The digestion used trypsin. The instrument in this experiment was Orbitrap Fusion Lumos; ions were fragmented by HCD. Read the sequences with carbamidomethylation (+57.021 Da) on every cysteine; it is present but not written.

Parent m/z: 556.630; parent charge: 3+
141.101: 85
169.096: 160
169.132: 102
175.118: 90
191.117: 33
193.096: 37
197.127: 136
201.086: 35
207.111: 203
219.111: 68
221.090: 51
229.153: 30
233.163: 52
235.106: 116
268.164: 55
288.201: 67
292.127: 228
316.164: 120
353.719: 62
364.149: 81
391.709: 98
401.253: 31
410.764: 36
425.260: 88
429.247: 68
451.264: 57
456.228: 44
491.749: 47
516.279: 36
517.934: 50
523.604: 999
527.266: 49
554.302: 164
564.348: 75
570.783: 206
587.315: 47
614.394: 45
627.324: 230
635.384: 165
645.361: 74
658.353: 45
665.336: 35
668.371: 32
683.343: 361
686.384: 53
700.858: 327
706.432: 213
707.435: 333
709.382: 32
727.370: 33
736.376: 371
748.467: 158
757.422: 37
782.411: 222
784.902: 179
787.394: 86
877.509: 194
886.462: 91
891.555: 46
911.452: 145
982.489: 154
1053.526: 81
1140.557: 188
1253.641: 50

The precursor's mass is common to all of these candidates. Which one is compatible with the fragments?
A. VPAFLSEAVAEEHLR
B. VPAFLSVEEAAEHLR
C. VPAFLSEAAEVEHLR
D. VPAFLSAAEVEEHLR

Option D: VPAFLSAAEVEEHLR.

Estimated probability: 0.99
Identified fragments: {"141.101": "internal PA-CO", "169.096": "internal PA", "169.132": "a2+", "175.118": "y1+", "191.117": "internal AF-CO", "197.127": "b2+", "201.086": "internal AE", "219.111": "internal AF", "268.164": "b3+", "288.201": "y2+", "316.164": "internal PAF", "391.709": "y6++", "425.260": "y3+", "429.247": "internal PAFL", "456.228": "y7++", "491.749": "y8++", "516.279": "internal PAFLS", "523.604": "y14+++", "527.266": "y9++", "554.302": "y4+", "570.783": "y10++", "587.315": "internal PAFLSA", "627.324": "y11++", "665.336": "y5-H2O+", "668.371": "b7-H2O+", "683.343": "y5+", "686.384": "b7+", "700.858": "y12++", "727.370": "y13-H2O++", "736.376": "y13++", "757.422": "b8+", "782.411": "y6+", "784.902": "y14++", "886.462": "b9+", "911.452": "y7+", "982.489": "y8+", "1053.526": "y9+", "1140.557": "y10+", "1253.641": "y11+"}